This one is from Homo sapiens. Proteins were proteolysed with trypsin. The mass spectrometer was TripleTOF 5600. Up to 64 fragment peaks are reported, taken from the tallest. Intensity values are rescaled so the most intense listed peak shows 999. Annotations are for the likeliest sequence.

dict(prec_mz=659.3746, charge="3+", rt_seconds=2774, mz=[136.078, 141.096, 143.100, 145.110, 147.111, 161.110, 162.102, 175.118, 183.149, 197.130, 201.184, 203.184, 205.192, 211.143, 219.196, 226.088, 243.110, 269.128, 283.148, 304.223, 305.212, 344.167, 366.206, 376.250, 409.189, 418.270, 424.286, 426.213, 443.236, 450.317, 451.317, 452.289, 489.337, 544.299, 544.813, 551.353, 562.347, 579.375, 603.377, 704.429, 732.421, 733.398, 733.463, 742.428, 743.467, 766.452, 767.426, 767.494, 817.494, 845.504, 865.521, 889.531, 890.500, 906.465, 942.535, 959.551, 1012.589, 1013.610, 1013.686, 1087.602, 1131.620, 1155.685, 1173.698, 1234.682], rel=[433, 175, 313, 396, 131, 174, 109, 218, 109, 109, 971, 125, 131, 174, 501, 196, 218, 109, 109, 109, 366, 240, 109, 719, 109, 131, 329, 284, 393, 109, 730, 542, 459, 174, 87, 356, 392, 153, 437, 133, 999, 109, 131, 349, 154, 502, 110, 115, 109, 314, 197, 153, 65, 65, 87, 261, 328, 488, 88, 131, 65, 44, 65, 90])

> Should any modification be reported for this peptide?
Yes, the peptide has an iTRAQ 8-plex tag on the N-terminus and an iTRAQ 8-plex tag on K11.

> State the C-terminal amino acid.
That is lysine (K).

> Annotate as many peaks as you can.
136.078 is Y immonium, 305.212 is tag ion, 376.250 is b1+, 451.317 is y1+, 489.337 is b2+, 562.347 is y2-NH3+, 579.375 is y2+, 603.377 is b3+, 704.429 is a4+, 732.421 is b4+, 742.428 is y3+, 845.504 is b5+, 942.535 is b6-NH3+, 959.551 is b6+, 1087.602 is b7+, 1131.620 is y6+, 1234.682 is b8+

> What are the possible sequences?
[+304.2054]-ALNEINQFYQK[+304.2054]
Probability correct: 0.99

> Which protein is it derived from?
Alpha-S2-casein (CSN1S2, P02663, Bos taurus), residues 96 to 106.

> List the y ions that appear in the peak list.
y1, y2, y3 and y6.